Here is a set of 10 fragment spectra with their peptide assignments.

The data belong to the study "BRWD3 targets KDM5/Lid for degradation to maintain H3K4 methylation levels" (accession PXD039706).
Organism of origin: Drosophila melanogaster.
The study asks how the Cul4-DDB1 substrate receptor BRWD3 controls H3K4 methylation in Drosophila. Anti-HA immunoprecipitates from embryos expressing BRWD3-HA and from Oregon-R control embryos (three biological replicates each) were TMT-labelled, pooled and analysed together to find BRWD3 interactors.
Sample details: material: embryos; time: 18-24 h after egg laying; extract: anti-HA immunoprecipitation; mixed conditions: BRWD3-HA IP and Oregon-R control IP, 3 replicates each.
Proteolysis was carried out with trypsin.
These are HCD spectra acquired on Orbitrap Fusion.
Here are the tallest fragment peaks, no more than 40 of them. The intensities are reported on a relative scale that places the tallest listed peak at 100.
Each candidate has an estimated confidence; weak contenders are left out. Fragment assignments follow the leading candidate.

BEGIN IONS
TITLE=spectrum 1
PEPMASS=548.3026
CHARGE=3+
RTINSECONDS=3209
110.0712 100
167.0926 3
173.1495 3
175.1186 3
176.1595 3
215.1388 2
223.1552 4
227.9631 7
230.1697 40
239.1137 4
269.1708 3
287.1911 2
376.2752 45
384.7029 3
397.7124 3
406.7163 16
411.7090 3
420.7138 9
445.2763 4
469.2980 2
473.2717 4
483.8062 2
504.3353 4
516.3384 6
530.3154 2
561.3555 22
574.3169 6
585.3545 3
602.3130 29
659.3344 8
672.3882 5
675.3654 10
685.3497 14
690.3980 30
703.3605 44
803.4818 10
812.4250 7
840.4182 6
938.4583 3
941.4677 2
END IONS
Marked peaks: 376.28 = y1+ +K[+229.1629], 504.34 = y2+ +Q, 561.36 = y3+ +G, 690.40 = y4+ +E, 803.48 = y5+ +I, 287.19 = b1+ +[+229.1629]-G, 473.27 = b2+ +W, 602.31 = b3+ +E, 703.36 = b4+ +T, 840.42 = b5+ +H, 420.71 = b5++, 672.39 = y4-H2O+, 685.35 = b4-H2O+, 411.71 = b5-H2O++, 445.28 = a2+, 574.32 = a3+, 675.37 = a4+, 812.43 = a5+, 239.11 = internal-TH, 110.07 = H immonium, 230.17 = intact tag
Best match: [+229.1629]-GWETHIEGQK[+229.1629] [very high, 99%]

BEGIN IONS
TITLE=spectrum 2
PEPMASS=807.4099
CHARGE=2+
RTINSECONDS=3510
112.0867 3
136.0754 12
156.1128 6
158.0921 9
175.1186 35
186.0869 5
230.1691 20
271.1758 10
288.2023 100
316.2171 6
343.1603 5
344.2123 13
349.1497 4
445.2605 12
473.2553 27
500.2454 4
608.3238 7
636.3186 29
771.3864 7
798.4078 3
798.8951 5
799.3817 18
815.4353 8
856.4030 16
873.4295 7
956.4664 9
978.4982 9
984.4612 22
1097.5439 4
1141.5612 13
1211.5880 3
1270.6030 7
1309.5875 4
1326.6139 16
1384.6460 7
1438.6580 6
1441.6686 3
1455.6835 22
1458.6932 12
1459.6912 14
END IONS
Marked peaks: 175.12 = y1+ +R, 288.20 = y2+ +L, 815.44 = y7+, 978.50 = y8+ +Y, 1141.56 = y9+ +Y, 1270.60 = y10+ +E, 344.21 = b1+ +[+229.1629]-N, 473.26 = b2+ +E, 636.32 = b3+ +Y, 799.38 = b4+ +Y, 856.40 = b5+ +G, 984.46 = b6+ +Q, 1097.54 = b7+ +L, 1211.59 = b8+ +N, 1326.61 = b9+ +D, 158.09 = y1-NH3+, 271.18 = y2-NH3+, 500.25 = y4-NH3+, 1309.59 = b9-NH3+, 316.22 = a1+, 445.26 = a2+, 608.32 = a3+, 771.39 = a4+, 956.47 = a6+, 798.41 = precursor-H2O++, 798.90 = precursor-NH3++, 186.09 = internal-GQ, 343.16 = internal-LND, 349.15 = internal-YGQ, 112.09 = R-NH3 immonium, 136.08 = Y immonium, 230.17 = intact tag
Best match: [+229.1629]-NEYYGQLNDLR [very high, 99%]

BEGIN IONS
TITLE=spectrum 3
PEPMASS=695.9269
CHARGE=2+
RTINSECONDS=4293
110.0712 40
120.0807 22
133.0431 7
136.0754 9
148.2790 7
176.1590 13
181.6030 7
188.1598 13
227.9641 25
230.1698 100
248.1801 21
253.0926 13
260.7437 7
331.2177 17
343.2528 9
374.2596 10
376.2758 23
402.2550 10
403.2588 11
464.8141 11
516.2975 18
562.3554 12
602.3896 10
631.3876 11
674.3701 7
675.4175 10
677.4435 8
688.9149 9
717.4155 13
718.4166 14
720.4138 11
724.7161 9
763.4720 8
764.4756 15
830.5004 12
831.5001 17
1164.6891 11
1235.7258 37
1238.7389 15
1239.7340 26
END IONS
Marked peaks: 376.28 = y1+ +K[+229.1629], 562.36 = y2+ +W, 331.22 = b1+ +[+229.1629]-T, 402.26 = b2+ +A, 516.30 = b3+ +N, 374.26 = a2+, 230.17 = intact tag
Best match: [+229.1629]-TANLSLWK[+229.1629] [high, 90%]

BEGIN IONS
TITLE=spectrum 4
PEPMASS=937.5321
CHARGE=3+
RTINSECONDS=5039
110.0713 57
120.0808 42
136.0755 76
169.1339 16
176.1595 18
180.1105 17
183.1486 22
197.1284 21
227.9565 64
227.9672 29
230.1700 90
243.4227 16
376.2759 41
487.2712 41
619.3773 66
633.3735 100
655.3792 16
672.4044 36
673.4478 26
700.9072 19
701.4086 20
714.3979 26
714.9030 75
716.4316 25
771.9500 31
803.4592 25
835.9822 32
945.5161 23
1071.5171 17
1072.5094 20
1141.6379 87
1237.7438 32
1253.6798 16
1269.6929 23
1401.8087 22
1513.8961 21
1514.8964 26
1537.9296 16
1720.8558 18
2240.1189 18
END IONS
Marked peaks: 672.40 = y6+, 945.52 = y8+ +C[+57.0215]L, 1141.64 = y10+ +PV, 1269.69 = y11+ +Q, 633.37 = b9++, 714.90 = b10++ +Y, 655.38 = y6-NH3+, 136.08 = Y immonium, 230.17 = intact tag
Best match: [+229.1629]-LDRPVVLNEYIQPVC[+57.0215]LPLVSTR [high, 90%]

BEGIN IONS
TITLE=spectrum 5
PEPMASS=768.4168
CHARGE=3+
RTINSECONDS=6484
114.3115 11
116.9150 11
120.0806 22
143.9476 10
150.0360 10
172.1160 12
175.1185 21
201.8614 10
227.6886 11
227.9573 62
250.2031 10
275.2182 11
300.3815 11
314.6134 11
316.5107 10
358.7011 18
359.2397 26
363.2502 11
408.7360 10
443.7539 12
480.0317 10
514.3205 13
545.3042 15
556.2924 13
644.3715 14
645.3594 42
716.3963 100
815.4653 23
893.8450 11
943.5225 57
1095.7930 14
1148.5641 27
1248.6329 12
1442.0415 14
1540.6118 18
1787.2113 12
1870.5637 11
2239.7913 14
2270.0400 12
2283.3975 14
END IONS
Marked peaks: 175.12 = y1+ +R, 359.24 = y3+ +IA, 545.30 = y5+ +AD, 644.37 = y6+ +V, 1148.56 = y11+, 514.32 = b3+ +[+229.1629]-NIG, 645.36 = b4+ +M, 716.40 = b5+ +A, 815.47 = b6+ +V, 943.52 = b8+ +AG, 120.08 = F immonium
Best match: [+229.1629]-NIGMAVAGLVADGNFVADIAR [very high, 99%]

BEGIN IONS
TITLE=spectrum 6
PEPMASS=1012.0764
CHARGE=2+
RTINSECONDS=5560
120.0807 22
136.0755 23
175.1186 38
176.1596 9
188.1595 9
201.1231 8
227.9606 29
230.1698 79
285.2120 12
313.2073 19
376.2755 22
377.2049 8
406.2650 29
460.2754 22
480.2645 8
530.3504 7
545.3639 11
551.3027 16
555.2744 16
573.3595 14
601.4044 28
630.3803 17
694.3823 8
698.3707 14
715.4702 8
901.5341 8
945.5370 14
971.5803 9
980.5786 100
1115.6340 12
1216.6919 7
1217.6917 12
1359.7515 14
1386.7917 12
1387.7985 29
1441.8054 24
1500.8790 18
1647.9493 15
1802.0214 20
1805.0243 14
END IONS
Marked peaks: 175.12 = y1+ +R, 601.40 = y5+, 945.54 = y8+ +QTD, 1115.63 = y10+ +GL, 1216.69 = y11+ +T, 1386.79 = y13+ +GL, 377.20 = b1+ +[+229.1629]-M[+15.9949], 694.38 = b4+ +FLG, 460.28 = b2-CH4SO+, 573.36 = b3-CH4SO+, 630.38 = b4-CH4SO+, 901.53 = b7-CH4SO+, 120.08 = F immonium, 230.17 = intact tag
Best match: [+229.1629]-M[+15.9949]FLGLTGLQTDILTVR [very high, 99%]

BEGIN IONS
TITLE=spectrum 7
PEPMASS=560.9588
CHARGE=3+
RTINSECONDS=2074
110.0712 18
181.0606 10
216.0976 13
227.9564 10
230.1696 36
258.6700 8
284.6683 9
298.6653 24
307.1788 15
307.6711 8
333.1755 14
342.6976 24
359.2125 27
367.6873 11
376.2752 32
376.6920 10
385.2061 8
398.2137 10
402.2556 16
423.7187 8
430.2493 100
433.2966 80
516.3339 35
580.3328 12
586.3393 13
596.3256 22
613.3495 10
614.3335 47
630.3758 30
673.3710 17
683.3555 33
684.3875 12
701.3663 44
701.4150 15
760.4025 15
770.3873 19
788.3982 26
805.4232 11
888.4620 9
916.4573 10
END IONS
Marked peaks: 376.28 = y1+ +K[+229.1629], 433.30 = y2+ +G, 580.33 = y3+ +M[+15.9949], 359.21 = b1+ +[+229.1629]-E, 430.25 = b2+ +A, 614.33 = b4+ +PS, 701.37 = b5+ +S, 788.40 = b6+ +S, 916.46 = b7+ +Q, 516.33 = y3-CH4SO+, 630.38 = y4-CH4SO+, 701.42 = y5-CH4SO+, 596.33 = b4-H2O+, 683.36 = b5-H2O+, 770.39 = b6-H2O+, 402.26 = a2+, 586.34 = a4+, 673.37 = a5+, 760.40 = a6+, 888.46 = a7+, 216.10 = internal-SQ, 230.17 = intact tag
Best match: [+229.1629]-EAPSSSQANM[+15.9949]GK[+229.1629] [very high, 99%]

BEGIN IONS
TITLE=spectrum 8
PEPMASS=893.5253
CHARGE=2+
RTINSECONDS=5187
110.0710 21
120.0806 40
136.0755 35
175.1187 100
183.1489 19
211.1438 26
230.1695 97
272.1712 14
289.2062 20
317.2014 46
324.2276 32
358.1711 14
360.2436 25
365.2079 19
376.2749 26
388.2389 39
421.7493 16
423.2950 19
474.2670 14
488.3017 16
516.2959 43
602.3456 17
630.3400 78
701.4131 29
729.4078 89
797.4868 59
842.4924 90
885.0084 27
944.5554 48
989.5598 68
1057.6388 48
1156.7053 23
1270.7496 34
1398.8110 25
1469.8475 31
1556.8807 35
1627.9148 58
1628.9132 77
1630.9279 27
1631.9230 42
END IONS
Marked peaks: 175.12 = y1+ +R, 474.27 = y4+ +VAE, 797.49 = y7+ +PIL, 944.56 = y8+ +F, 1057.64 = y9+ +I, 1156.71 = y10+ +V, 1270.75 = y11+ +N, 1398.81 = y12+ +Q, 1469.85 = y13+ +A, 317.20 = b1+ +[+229.1629]-S, 388.24 = b2+ +A, 516.30 = b3+ +Q, 630.34 = b4+ +N, 729.41 = b5+ +V, 842.49 = b6+ +I, 989.56 = b7+ +F, 358.17 = y3-NH3+, 289.21 = a1+, 360.24 = a2+, 488.30 = a3+, 602.35 = a4+, 701.41 = a5+, 885.01 = precursor-NH3++, 183.15 = internal-PI-CO, 211.14 = internal-PI, 324.23 = internal-PIL, 423.30 = internal-PILV, 120.08 = F immonium, 230.17 = intact tag
Best match: [+229.1629]-SAQNVIFPILVAER [very high, 99%]

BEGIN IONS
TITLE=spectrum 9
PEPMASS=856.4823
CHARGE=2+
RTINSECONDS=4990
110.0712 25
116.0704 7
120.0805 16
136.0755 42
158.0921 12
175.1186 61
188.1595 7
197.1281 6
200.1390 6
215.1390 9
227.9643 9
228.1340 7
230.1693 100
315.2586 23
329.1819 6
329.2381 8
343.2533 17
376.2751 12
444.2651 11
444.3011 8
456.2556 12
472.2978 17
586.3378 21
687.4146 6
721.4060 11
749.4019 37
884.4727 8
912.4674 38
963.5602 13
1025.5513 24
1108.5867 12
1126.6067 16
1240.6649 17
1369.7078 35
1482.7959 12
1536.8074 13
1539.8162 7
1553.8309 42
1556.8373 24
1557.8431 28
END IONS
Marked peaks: 175.12 = y1+ +R, 687.41 = y6+, 963.56 = y8+ +YL, 1240.66 = y10+ +NY, 1369.71 = y11+ +E, 343.25 = b1+ +[+229.1629]-I, 472.30 = b2+ +E, 586.34 = b3+ +N, 749.40 = b4+ +Y, 912.47 = b5+ +Y, 1025.55 = b6+ +L, 1126.61 = b7+ +T, 158.09 = y1-NH3+, 456.26 = y4-NH3+, 1108.59 = b7-H2O+, 315.26 = a1+, 444.30 = a2+, 721.41 = a4+, 884.47 = a5+, 197.13 = internal-LT-H2O, 200.14 = internal-LN-CO, 215.14 = internal-LT, 228.13 = internal-LN, 329.18 = internal-TLN, 136.08 = Y immonium, 230.17 = intact tag
Best match: [+229.1629]-IENYYLTLNLAR [very high, 99%]

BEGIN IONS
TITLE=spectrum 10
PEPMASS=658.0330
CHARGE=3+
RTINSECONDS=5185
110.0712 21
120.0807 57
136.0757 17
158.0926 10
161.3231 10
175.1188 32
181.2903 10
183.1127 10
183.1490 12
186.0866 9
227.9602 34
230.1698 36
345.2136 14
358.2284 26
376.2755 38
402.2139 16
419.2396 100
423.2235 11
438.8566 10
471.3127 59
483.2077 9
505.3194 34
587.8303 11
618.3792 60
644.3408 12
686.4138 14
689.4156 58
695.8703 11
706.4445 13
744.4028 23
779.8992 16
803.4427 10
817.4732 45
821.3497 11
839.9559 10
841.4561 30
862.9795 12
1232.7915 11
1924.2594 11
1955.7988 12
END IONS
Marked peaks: 175.12 = y1+ +R, 419.24 = y3+ +PF, 744.40 = y6+ +PID, 841.46 = y7+ +P, 358.23 = b1+ +[+229.1629]-Q, 471.31 = b2+ +L, 618.38 = b3+ +F, 689.42 = b4+ +A, 817.47 = b5+ +Q, 158.09 = y1-NH3+, 402.21 = y3-NH3+, 423.22 = internal-PPID, 120.08 = F immonium, 230.17 = intact tag
Best match: [+229.1629]-QLFAQVTNPPIDPFR [very high, 99%]